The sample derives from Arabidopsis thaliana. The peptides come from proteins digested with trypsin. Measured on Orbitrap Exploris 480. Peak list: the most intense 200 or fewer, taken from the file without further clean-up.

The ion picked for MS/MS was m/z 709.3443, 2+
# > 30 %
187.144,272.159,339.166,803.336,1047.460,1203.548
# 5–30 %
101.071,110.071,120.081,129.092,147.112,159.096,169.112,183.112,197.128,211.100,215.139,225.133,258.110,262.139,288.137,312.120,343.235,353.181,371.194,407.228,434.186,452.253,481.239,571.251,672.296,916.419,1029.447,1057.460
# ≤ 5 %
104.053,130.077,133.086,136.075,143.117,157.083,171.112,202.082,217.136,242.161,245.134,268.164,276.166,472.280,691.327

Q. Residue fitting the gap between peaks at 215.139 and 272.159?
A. A difference of 57.020 is observed; it matches glycine (G), residue mass 57.021.

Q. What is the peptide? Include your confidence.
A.
1) TIGVMIMTHGDDK - very strong, 99%

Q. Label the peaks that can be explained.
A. 147.112 = y1, 262.139 = y2, 434.186 = y4, 571.251 = y5, 672.296 = y6, 803.336 = y7, 916.419 = y8, 1047.460 = y9, 1203.548 = y11, 215.139 = b2, 272.159 = b3, 1029.447 = y9-H2O, 197.128 = b2-H2O, 187.144 = a2, 143.117 = int. IG-CO, 171.112 = int. IG, 217.136 = int. MI-CO, 245.134 = int. MI, 288.137 = int. GVM, 104.053 = immonium M, 110.071 = immonium H

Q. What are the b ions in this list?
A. b2 and b3.

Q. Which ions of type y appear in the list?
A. y1, y2, y4, y5, y6, y7, y8, y9 and y11.

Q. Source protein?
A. Proline--tRNA ligase, cytoplasmic (At3g62120, Q9M1R2), residues 310 to 322; number of other genes with the same peptide: 3.